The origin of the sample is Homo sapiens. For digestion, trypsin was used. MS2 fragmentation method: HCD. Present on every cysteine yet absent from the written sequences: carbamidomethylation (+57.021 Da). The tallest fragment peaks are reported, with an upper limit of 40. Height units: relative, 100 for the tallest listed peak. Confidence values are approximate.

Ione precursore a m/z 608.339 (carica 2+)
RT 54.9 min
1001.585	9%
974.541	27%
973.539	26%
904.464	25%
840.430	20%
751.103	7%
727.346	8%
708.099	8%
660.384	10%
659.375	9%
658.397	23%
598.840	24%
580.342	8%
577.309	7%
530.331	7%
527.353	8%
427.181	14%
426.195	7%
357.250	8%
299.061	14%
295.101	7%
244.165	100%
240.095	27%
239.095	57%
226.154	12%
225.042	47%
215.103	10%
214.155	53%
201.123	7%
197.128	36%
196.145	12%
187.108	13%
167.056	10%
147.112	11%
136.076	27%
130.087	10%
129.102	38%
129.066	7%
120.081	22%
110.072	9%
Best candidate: QISDLMGLIPK selected as M+1
Estimated confidence: 90%
Also possible: -
Elemental formula: C54H95N13O16S
Explained intensity: 49%
Protein: E3 ubiquitin-protein ligase UBR5 (UBR5, O95071)
Protein positions: 1794-1804
Taxon: Homo sapiens
Precursor neutral mass: 1214.663 Da (M+1 peak)
Fragment matches:
1001.585	9% (unassigned)
974.541	27% (y9 iso1)
973.539	26% (y9)
904.464	25% (unassigned)
840.430	20% (b8-H2O)
751.103	7% (unassigned)
727.346	8% (b7-H2O)
708.099	8% (unassigned)
660.384	10% (unassigned)
659.375	9% (unassigned)
658.397	23% (y6)
598.840	24% (precursor-H2O^2+)
580.342	8% (unassigned)
577.309	7% (unassigned)
530.331	7% (unassigned)
527.353	8% (y5)
427.181	14% (b4-NH3)
426.195	7% (b4-H2O)
357.250	8% (y3)
299.061	14% (unassigned)
295.101	7% (unassigned)
244.165	100% (y2)
240.095	27% (unassigned)
239.095	57% (unassigned)
226.154	12% (y2-H2O)
225.042	47% (unassigned)
215.103	10% (unassigned)
214.155	53% (a2)
201.123	7% (unassigned)
197.128	36% (unassigned)
196.145	12% (unassigned)
187.108	13% (unassigned)
167.056	10% (unassigned)
147.112	11% (y1)
136.076	27% (unassigned)
130.087	10% (y1-NH3)
129.102	38% (y1-H2O)
129.066	7% (unassigned)
120.081	22% (unassigned)
110.072	9% (unassigned)